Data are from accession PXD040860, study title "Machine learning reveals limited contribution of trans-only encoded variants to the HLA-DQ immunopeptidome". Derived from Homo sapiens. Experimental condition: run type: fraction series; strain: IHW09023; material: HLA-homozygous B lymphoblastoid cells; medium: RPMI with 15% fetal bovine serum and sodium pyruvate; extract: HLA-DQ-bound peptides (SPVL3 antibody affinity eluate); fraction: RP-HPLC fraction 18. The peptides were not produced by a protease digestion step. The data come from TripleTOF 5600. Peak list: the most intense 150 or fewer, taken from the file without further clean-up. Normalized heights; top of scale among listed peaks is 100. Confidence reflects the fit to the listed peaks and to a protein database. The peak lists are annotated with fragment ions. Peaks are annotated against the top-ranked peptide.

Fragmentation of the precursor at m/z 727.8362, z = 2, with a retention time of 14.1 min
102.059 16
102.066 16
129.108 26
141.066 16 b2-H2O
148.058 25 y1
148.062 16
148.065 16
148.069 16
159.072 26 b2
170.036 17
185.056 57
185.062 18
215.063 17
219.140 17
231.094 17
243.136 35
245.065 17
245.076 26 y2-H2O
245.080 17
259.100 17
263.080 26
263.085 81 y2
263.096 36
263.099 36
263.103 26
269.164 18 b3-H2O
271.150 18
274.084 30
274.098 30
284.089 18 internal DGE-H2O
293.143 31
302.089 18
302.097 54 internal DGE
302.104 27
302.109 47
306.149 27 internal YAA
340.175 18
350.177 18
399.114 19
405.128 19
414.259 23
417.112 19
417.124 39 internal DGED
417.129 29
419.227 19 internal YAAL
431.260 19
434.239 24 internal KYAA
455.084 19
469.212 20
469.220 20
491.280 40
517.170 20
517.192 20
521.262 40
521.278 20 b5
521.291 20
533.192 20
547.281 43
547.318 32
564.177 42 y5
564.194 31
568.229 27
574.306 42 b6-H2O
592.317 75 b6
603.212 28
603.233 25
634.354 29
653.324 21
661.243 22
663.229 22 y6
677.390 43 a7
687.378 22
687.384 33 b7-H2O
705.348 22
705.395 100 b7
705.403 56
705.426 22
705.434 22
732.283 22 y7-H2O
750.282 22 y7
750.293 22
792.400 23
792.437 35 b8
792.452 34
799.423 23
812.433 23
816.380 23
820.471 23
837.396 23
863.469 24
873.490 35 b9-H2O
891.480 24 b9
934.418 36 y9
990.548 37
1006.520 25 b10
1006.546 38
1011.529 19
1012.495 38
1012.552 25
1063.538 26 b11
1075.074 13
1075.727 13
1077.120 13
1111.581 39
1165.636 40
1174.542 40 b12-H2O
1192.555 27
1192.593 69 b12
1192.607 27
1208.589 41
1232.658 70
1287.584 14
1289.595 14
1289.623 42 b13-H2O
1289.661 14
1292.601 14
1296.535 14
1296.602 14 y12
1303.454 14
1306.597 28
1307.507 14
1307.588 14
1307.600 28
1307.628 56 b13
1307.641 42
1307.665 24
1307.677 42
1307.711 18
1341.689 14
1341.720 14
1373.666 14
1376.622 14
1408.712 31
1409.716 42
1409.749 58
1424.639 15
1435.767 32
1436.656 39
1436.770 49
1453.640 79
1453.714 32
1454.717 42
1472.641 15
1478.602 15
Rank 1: ASKYAALSVDGEDE 0.99
Chemical formula: C61H95N15O26 | Calculated monoisotopic mass: 1453.6573 Da | Precursor error: +0.4 ppm | Explained intensity: 29% | Bond coverage: 10 of 13 | Source protein: Eukaryotic translation initiation factor 4B (EIF4B, P23588) | Protein positions: 590-603 | Species: Homo sapiens | Residues whose order the peaks leave open: A1-S2, K3-A5